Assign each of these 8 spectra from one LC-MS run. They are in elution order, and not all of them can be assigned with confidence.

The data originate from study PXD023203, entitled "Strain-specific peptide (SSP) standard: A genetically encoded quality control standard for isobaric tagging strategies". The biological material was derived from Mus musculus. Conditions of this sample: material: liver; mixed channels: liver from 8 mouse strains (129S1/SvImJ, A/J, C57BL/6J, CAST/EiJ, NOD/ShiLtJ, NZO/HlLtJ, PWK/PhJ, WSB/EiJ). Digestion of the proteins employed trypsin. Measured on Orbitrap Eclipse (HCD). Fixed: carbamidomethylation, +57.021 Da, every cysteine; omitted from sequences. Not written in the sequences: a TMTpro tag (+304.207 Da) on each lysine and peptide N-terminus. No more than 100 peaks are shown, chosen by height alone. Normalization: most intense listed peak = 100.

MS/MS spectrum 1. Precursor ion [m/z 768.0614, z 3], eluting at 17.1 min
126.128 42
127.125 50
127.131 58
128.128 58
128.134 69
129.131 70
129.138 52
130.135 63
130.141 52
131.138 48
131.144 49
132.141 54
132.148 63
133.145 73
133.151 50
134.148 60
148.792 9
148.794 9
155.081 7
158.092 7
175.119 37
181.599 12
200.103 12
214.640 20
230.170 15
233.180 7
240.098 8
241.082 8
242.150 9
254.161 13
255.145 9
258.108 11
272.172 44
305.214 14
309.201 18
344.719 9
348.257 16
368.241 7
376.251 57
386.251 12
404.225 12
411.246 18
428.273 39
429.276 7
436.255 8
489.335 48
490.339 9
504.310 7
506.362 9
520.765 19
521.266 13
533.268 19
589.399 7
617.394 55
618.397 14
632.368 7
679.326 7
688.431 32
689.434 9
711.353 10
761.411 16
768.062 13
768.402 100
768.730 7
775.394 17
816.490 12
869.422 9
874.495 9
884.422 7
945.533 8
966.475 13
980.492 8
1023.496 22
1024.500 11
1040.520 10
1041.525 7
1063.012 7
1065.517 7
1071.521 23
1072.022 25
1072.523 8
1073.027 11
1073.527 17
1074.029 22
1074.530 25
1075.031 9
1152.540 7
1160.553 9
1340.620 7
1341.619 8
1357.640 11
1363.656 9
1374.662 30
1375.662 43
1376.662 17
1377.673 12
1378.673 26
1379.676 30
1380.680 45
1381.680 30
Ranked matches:
  ALQAQESTEGPGTGQDRPR | 99%
Precursor mass error: -0.4 ppm
Share of listed intensity explained: 68%
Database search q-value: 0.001
Source protein: Sterol 26-hydroxylase, mitochondrial (Cyp27a1, Q9DBG1)
Species: Mus musculus
Ion assignments: 126.128 -> tag reporter | 127.125 -> tag reporter | 127.131 -> tag reporter | 128.128 -> tag reporter | 128.134 -> tag reporter | 129.131 -> tag reporter | 129.138 -> tag reporter | 130.135 -> tag reporter | 130.141 -> tag reporter | 131.138 -> tag reporter | 131.144 -> tag reporter | 132.141 -> tag reporter | 132.148 -> tag reporter | 133.145 -> tag reporter | 133.151 -> tag reporter | 134.148 -> tag reporter | 155.081 -> int GP | 158.092 -> y1-NH3 | 175.119 -> y1 | 200.103 -> int QA | 214.640 -> y3++ | 240.098 -> int QE-H2O | 242.150 -> int LQ | 254.161 -> y2-H2O | 255.145 -> y2-NH3 | 258.108 -> int QE | 272.172 -> y2 | 305.214 -> whole tag | 348.257 -> a1 | 376.251 -> b1 | 411.246 -> y3-NH3 | 428.273 -> y3 | 429.276 -> y3 isotope | 489.335 -> b2 | 490.339 -> b2 isotope | 520.765 -> y10++ | 521.266 -> y10++ isotope | 589.399 -> a3 | 617.394 -> b3 | 618.397 -> b3 isotope | 679.326 -> y13++ | 688.431 -> b4 | 689.434 -> b4 isotope | 711.353 -> y6-NH3 | 768.062 -> p+++ | 816.490 -> b5 | 869.422 -> y8-NH3 | 945.533 -> b6 | 966.475 -> y9-NH3 | 1023.496 -> y10-NH3 | 1024.500 -> y10-NH3 isotope | 1040.520 -> y10 | 1041.525 -> y10 isotope | 1152.540 -> y11-NH3 | 1340.620 -> y13-NH3 | 1341.619 -> y13-NH3 isotope | 1357.640 -> y13

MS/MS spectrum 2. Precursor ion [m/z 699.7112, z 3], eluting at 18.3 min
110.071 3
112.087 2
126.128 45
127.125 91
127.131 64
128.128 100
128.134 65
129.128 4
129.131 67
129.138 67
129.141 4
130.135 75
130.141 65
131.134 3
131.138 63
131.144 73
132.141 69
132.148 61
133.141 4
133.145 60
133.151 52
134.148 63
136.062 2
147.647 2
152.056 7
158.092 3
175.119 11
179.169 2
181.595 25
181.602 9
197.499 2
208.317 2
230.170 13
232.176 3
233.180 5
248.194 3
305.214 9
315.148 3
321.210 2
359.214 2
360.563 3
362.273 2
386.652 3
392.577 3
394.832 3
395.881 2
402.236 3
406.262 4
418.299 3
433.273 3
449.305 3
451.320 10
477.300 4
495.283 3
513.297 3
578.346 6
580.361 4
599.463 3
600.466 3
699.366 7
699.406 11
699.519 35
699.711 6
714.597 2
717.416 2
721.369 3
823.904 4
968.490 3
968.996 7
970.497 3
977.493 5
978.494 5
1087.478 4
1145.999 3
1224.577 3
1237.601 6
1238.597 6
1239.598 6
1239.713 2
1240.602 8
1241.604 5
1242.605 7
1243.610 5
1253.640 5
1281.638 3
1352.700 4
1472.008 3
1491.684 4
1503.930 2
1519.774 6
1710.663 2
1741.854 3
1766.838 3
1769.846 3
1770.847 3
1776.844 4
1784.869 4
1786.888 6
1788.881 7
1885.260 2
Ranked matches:
  TATPQQAQEVHEK plus a sodium ion in place of a proton (+21.982 Da), site not determined | 40%
Ion assignments: 110.071 -> imm H | 126.128 -> tag reporter | 127.125 -> tag reporter | 127.131 -> tag reporter | 128.128 -> tag reporter | 128.134 -> tag reporter | 129.128 -> tag reporter | 129.131 -> tag reporter | 129.138 -> tag reporter | 129.141 -> tag reporter | 130.135 -> tag reporter | 130.141 -> tag reporter | 131.134 -> tag reporter | 131.138 -> tag reporter | 131.144 -> tag reporter | 132.141 -> tag reporter | 132.148 -> tag reporter | 133.141 -> tag reporter | 133.145 -> tag reporter | 133.151 -> tag reporter | 134.148 -> tag reporter | 305.214 -> whole tag | 359.214 -> y3++ | 406.262 -> b1 | 449.305 -> a2 | 451.320 -> y1 | 477.300 -> b2 | 578.346 -> b3 | 580.361 -> y2 | 699.406 -> y3-H2O | 699.711 -> p+++ | 717.416 -> y3 | 823.904 -> b12++ | 1253.640 -> a9 | 1281.638 -> b9 | 1519.774 -> y10

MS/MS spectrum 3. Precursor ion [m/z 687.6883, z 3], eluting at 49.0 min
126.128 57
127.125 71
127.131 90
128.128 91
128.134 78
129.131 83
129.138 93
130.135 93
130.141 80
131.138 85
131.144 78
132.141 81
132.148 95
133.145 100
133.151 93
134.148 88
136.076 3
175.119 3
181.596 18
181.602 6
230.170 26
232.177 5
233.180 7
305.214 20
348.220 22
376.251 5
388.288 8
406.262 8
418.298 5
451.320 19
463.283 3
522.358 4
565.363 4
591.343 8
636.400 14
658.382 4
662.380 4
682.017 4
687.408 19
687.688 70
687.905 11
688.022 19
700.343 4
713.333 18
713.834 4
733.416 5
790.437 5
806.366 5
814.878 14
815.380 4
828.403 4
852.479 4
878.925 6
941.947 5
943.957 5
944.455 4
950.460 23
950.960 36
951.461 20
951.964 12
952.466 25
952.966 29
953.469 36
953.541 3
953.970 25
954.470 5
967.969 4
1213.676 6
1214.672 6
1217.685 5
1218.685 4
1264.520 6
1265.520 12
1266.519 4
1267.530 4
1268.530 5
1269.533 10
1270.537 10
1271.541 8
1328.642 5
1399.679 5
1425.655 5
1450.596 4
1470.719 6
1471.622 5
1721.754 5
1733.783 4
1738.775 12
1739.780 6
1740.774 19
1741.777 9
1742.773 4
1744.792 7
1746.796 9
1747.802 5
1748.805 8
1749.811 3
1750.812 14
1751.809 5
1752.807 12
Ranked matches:
  TGQAAGFSYTDANK with a sodium ion in place of a proton (+21.982 Da); the site is not settled | 90%
Source protein: Cytochrome c, somatic (Cycs, P62897)
Species: Mus musculus
Ion assignments: 126.128 -> tag reporter | 127.125 -> tag reporter | 127.131 -> tag reporter | 128.128 -> tag reporter | 128.134 -> tag reporter | 129.131 -> tag reporter | 129.138 -> tag reporter | 130.135 -> tag reporter | 130.141 -> tag reporter | 131.138 -> tag reporter | 131.144 -> tag reporter | 132.141 -> tag reporter | 132.148 -> tag reporter | 133.145 -> tag reporter | 133.151 -> tag reporter | 134.148 -> tag reporter | 136.076 -> imm Y | 305.214 -> whole tag | 406.262 -> b1 | 451.320 -> y1 | 463.283 -> b2 | 565.363 -> y2 | 591.343 -> b3 | 636.400 -> y3 | 662.380 -> b4 | 682.017 -> p-NH3+++ | 687.688 -> p+++ | 688.022 -> p+++ isotope | 700.343 -> y10++ | 733.416 -> b5 | 790.437 -> b6 | 828.403 -> y13++ | 1328.642 -> y9 | 1399.679 -> y10 | 1425.655 -> b11 | 1470.719 -> y11

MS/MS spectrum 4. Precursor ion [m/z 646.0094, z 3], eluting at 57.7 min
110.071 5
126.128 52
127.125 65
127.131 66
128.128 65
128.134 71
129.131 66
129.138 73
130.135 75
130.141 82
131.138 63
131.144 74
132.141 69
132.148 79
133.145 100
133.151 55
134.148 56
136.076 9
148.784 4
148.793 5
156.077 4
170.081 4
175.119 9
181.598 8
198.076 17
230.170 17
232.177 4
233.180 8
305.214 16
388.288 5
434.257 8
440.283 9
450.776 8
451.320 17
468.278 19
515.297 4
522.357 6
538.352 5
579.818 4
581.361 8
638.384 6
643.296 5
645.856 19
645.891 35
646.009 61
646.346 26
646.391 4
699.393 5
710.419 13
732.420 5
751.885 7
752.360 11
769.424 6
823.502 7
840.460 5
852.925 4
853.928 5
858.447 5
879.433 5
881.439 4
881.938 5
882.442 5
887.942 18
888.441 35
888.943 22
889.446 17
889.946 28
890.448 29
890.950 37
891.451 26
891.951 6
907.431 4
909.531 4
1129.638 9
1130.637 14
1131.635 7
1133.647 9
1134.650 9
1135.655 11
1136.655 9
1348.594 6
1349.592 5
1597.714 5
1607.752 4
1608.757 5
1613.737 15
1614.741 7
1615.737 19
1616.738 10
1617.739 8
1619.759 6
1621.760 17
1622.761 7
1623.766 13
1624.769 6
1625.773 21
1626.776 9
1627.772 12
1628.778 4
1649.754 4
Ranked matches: unidentified

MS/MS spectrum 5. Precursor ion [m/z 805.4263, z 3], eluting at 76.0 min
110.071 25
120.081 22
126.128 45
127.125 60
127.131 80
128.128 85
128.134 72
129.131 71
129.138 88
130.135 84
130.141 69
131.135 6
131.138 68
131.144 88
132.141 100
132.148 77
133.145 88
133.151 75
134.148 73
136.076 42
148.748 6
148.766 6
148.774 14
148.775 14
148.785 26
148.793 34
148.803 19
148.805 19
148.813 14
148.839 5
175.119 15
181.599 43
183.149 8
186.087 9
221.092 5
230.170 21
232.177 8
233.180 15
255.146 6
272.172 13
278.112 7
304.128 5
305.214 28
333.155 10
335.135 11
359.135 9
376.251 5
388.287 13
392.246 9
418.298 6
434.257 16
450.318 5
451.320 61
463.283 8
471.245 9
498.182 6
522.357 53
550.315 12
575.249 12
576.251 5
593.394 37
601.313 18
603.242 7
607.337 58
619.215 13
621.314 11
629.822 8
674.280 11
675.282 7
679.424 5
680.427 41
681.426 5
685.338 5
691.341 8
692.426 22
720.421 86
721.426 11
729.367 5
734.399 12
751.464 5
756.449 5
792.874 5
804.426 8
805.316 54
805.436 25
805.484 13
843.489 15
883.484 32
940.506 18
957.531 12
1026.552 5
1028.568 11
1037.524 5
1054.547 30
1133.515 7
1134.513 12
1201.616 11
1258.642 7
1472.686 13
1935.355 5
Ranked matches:
  SASGIYGNFGQANYSAAK | 99%
Precursor mass error: +2.0 ppm
Share of listed intensity explained: 75%
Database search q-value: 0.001
Source protein: Peroxisomal multifunctional enzyme type 2 (Hsd17b4, P51660)
Species: Mus musculus
Ion assignments: 120.081 -> imm F | 126.128 -> tag reporter | 127.125 -> tag reporter | 127.131 -> tag reporter | 128.128 -> tag reporter | 128.134 -> tag reporter | 129.131 -> tag reporter | 129.138 -> tag reporter | 130.135 -> tag reporter | 130.141 -> tag reporter | 131.135 -> tag reporter | 131.138 -> tag reporter | 131.144 -> tag reporter | 132.141 -> tag reporter | 132.148 -> tag reporter | 133.145 -> tag reporter | 133.151 -> tag reporter | 134.148 -> tag reporter | 136.076 -> imm Y | 186.087 -> int GQ | 221.092 -> int YG | 278.112 -> int NY | 305.214 -> whole tag | 333.155 -> int FGQ | 335.135 -> int YGN | 392.246 -> b1 | 451.320 -> y1 | 463.283 -> b2 | 522.357 -> y2 | 550.315 -> b3 | 593.394 -> y3 | 607.337 -> b4 | 680.427 -> y4 | 681.426 -> y4 isotope | 692.426 -> a5 | 720.421 -> b5 | 721.426 -> b5 isotope | 729.367 -> y11-NH3++ | 843.489 -> y5 | 883.484 -> b6 | 940.506 -> b7 | 957.531 -> y6 | 1026.552 -> a8 | 1028.568 -> y7 | 1037.524 -> b8-NH3 | 1054.547 -> b8 | 1201.616 -> b9 | 1258.642 -> b10

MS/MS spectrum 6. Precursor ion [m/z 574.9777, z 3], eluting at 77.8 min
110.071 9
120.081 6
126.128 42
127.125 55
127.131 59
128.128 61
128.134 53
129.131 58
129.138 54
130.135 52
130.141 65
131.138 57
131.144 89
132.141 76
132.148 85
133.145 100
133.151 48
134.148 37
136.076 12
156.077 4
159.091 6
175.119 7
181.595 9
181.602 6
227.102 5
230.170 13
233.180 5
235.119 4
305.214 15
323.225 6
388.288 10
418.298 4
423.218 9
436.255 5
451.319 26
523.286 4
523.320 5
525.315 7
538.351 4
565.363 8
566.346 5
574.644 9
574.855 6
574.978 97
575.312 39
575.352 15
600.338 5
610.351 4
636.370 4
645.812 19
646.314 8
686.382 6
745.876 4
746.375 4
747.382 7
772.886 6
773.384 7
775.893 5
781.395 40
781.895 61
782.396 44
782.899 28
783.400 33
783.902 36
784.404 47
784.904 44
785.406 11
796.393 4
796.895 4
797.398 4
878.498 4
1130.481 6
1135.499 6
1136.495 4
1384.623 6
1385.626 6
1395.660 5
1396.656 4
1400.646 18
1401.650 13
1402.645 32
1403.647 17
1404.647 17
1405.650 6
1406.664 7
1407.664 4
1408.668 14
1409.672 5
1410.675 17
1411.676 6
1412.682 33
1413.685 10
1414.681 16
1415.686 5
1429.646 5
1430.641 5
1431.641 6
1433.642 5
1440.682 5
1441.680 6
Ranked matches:
  MSLIEEEGGK with a sodium ion in place of a proton (+21.982 Da); the site is not settled | 40%
Ion assignments: 126.128 -> tag reporter | 127.125 -> tag reporter | 127.131 -> tag reporter | 128.128 -> tag reporter | 128.134 -> tag reporter | 129.131 -> tag reporter | 129.138 -> tag reporter | 130.135 -> tag reporter | 130.141 -> tag reporter | 131.138 -> tag reporter | 131.144 -> tag reporter | 132.141 -> tag reporter | 132.148 -> tag reporter | 133.145 -> tag reporter | 133.151 -> tag reporter | 134.148 -> tag reporter | 305.214 -> whole tag | 423.218 -> y5++ | 436.255 -> b1 | 451.319 -> y1 | 523.286 -> b2 | 565.363 -> y3 | 574.978 -> p+++ | 575.312 -> p+++ isotope | 636.370 -> b3 | 878.498 -> b5

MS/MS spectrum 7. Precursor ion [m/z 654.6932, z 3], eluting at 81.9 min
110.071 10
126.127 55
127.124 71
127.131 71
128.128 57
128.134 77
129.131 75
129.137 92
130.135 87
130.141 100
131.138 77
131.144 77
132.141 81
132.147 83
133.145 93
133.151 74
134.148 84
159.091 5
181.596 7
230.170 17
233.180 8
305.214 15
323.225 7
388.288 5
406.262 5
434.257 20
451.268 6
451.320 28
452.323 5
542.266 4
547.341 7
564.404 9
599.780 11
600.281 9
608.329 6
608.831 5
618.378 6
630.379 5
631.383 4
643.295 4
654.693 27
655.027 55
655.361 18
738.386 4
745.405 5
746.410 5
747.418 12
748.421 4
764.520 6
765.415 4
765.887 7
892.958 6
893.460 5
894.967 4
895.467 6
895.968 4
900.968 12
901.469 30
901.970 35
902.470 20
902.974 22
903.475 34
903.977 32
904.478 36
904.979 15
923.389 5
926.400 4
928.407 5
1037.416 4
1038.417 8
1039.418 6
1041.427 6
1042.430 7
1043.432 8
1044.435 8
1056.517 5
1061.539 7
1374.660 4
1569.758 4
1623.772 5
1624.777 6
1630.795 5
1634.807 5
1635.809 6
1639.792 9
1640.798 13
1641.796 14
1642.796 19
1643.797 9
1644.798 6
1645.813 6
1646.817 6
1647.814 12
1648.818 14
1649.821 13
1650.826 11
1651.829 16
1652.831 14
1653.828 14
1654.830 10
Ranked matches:
  ELAEAQDDSILK + a sodium ion in place of a proton (+21.982 Da) (site open) | 90%
Source protein: ATP synthase F(0) complex subunit e, mitochondrial (Atp5me, Q06185)
Species: Mus musculus
Ion assignments: 126.127 -> tag reporter | 127.124 -> tag reporter | 127.131 -> tag reporter | 128.128 -> tag reporter | 128.134 -> tag reporter | 129.131 -> tag reporter | 129.137 -> tag reporter | 130.135 -> tag reporter | 130.141 -> tag reporter | 131.138 -> tag reporter | 131.144 -> tag reporter | 132.141 -> tag reporter | 132.147 -> tag reporter | 133.145 -> tag reporter | 133.151 -> tag reporter | 134.148 -> tag reporter | 305.214 -> whole tag | 406.262 -> a1 | 434.257 -> b1 | 451.268 -> y5++ | 451.320 -> y1 | 452.323 -> y1 isotope | 547.341 -> b2 | 564.404 -> y2 | 608.329 -> y8++ | 608.831 -> y8++ isotope | 618.378 -> b3 | 654.693 -> p+++ | 655.027 -> p+++ isotope | 655.361 -> p+++ 2nd isotope | 747.418 -> b4 | 748.421 -> b4 isotope | 764.520 -> y4 | 1061.539 -> b7

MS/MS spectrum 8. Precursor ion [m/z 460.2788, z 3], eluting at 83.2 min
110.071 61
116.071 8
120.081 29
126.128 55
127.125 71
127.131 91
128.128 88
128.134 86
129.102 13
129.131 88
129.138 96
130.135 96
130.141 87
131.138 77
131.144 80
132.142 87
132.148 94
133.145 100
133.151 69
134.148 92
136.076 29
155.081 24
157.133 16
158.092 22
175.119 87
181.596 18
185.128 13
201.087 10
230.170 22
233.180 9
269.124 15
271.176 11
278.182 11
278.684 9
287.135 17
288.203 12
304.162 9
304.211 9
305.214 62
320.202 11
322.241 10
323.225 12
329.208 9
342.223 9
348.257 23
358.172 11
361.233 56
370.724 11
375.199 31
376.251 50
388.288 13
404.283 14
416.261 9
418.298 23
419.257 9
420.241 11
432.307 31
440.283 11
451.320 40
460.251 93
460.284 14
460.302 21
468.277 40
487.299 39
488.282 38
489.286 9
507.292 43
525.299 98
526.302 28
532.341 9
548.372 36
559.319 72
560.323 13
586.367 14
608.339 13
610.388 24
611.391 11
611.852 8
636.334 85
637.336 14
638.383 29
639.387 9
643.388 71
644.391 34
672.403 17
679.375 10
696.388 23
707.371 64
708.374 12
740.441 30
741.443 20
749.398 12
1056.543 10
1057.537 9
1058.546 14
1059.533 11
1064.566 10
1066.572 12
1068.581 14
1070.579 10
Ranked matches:
  YGLPGVAQLR at M+1 | 99%
Share of listed intensity explained: 62%
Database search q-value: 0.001
Source protein: Endonuclease G, mitochondrial (Endog, O08600)
Species: Mus musculus
Ion assignments: 126.128 -> tag reporter | 127.125 -> tag reporter | 127.131 -> tag reporter | 128.128 -> tag reporter | 128.134 -> tag reporter | 129.131 -> tag reporter | 129.138 -> tag reporter | 130.135 -> tag reporter | 130.141 -> tag reporter | 131.138 -> tag reporter | 131.144 -> tag reporter | 132.142 -> tag reporter | 132.148 -> tag reporter | 133.145 -> tag reporter | 133.151 -> tag reporter | 134.148 -> tag reporter | 136.076 -> imm Y | 158.092 -> y1-NH3 | 175.119 -> y1 | 271.176 -> y2-NH3 | 288.203 -> y2 | 305.214 -> whole tag | 370.724 -> y7++ | 416.261 -> y3 | 440.283 -> a1 | 468.277 -> b1 | 487.299 -> y4 | 507.292 -> b2-H2O | 525.299 -> b2 | 526.302 -> b2 isotope | 586.367 -> y5 | 610.388 -> a3 | 611.391 -> a3 isotope | 638.383 -> b3 | 639.387 -> b3 isotope | 643.388 -> y6 | 644.391 -> y6 isotope | 740.441 -> y7 | 741.443 -> y7 isotope